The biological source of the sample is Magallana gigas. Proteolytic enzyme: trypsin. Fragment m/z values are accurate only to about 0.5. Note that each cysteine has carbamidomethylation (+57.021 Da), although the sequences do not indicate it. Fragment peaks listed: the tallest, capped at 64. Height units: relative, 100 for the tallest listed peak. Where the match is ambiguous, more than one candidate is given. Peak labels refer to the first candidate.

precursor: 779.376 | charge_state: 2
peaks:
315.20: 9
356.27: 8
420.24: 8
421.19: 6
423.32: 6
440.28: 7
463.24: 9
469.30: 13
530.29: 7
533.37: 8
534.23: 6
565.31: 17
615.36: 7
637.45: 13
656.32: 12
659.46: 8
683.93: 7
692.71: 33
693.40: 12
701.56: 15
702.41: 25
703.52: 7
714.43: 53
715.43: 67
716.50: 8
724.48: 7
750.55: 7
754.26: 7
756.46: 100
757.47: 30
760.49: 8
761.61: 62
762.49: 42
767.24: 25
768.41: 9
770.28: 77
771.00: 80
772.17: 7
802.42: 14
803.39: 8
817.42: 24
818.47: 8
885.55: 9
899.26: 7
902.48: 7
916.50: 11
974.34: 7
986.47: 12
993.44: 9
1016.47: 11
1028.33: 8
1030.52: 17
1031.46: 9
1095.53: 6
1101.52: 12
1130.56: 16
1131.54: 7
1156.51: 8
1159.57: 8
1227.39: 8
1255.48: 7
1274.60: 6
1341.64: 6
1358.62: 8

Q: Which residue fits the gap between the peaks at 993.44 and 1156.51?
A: Observed difference: 163.07. Matching residue: tyrosine (Y). Residue mass: 163.06.

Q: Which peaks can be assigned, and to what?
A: y4 = 565.31, y5 +H = 702.41, y6 +D = 817.42, y7 +V = 916.50, y8 +N = 1030.52, y9 +E = 1159.57, y10++ +N = 637.45, y11++ +Q = 701.56, b9 = 993.44, b10 +Y = 1156.51, b7-NH3 = 724.48, precursor-H2O++ = 770.28, y5 13C = 703.52, y6 13C = 818.47, y8 13C = 1031.46

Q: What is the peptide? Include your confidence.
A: GVQNENVDHYVQR
Confidence: very strong, 99%

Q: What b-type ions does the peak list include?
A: b9 and b10.

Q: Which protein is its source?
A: Ras GTPase-activating-like protein IQGAP1 (A0A8W8HRH0), residues 334 to 346; the same sequence is also encoded elsewhere (other genes: 2).

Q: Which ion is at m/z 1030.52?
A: Assignment for m/z 1030.52: y8, i.e. the last 8 residues (NVDHYVQR), charge 1+.